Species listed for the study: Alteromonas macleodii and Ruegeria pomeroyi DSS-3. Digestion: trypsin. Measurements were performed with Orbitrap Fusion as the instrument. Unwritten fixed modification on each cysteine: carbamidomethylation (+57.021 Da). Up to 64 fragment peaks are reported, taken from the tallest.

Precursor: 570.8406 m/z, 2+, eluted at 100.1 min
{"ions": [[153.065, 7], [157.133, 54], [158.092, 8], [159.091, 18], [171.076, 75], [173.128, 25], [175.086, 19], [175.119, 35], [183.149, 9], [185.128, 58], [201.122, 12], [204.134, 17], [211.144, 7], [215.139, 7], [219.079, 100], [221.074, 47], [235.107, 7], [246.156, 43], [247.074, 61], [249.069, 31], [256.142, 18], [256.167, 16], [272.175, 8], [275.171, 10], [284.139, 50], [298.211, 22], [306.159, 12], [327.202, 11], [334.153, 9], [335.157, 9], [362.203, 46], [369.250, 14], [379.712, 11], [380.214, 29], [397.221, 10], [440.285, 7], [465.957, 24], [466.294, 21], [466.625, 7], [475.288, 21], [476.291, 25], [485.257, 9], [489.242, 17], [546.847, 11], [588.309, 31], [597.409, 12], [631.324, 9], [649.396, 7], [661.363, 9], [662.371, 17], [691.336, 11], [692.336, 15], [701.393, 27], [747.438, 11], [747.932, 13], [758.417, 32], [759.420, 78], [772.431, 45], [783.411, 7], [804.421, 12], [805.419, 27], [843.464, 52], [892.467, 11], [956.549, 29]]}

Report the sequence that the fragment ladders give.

With m/z 570.8406 and charge 2+, the precursor has a neutral mass of 1139.667 Da.

y series, C-terminal residue first, counted from water plus a proton (19.018):
y1 175.119: +156.101 = R
y2 246.156: +71.037 = A
y4 489.242: +243.086 = tentatively D + Q, or E + N, or G + W, order unknown
y5 588.309: +99.067 = V
y6 701.393: +113.084 = L/I
y7 772.431: +71.038 = A
y8 843.464: +71.033 = A
y9 956.549: +113.085 = L/I
How far from the last y ion to MH+? 184.12 = tentatively A + L/I, order unknown

b-ion series, N-terminus onward, starting at 1.007 (a proton):
b2 185.128: +184.121 = tentatively A + L/I, order unknown
b3 298.211: +113.083 = L/I
b4 369.250: +71.039 = A
b5 440.285: +71.035 = A

Sequence with mass gaps: (184.121 Da)LAALV(243.086 Da)AR. L = Leu or Ile.

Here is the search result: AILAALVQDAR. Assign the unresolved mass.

184.121: AI, 184.121 by calculation
243.086: QD, 243.086 by calculation
Peptide mass: 1139.666 Da (calculated).

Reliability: 0.99
Explained peaks:
- y(1), 175.119
- y(2), 246.156
- y(4), 489.242
- y(5), 588.309
- y(6), 701.393
- y(7), 772.431
- y(8), 843.464
- y(9), 956.549
- b(2), 185.128
- b(3), 298.211
- b(4), 369.250
- b(5), 440.285
- y(1)-NH3, 158.092
- a(2), 157.133
- int. LAA, 256.167